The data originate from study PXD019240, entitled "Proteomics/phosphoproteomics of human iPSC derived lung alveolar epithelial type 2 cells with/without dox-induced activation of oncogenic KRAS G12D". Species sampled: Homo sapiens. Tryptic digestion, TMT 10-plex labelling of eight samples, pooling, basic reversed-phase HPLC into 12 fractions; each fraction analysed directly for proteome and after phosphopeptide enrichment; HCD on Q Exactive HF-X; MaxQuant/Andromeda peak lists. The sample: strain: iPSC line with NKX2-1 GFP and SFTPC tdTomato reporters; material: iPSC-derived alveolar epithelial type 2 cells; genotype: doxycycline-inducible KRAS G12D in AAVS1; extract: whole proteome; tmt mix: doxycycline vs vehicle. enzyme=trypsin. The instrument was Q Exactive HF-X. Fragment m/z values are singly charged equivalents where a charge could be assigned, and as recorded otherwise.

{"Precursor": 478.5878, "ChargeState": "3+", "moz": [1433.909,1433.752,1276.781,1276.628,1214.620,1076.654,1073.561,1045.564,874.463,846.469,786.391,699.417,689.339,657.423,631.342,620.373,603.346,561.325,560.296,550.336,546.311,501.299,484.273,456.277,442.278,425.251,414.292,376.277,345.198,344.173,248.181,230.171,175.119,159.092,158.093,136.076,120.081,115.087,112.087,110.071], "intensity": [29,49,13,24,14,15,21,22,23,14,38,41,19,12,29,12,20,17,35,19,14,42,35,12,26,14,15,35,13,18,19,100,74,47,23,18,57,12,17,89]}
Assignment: [TMT6plex]-DRFPEAQWR - 99%
Chemical formula: C62[13C]4H97N18[15N]O17 | Share of listed intensity explained: 60% | Bond coverage: 7 of 8 | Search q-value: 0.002 | Protein: Conserved oligomeric Golgi complex subunit 8 (COG8, Q96MW5) | Position in protein: 33-41 | Species: Homo sapiens | Precursor neutral mass: 1432.742 Da | Stretches of unproven order: A6-Q7
Peak identities:
112.09	Imm-R-17
120.08	Imm-F
158.09	y1-17
159.09	Imm-W
175.12	y1
230.17	tag ion
344.17	y2-17
345.20	b1
484.27	b2-17
501.30	b2
560.30	y4
620.37	a3
631.34	b3-17
689.34	y5
786.39	y6
846.47	a5
874.46	b5
1045.56	a7
1073.56	b7
1433.75	precursor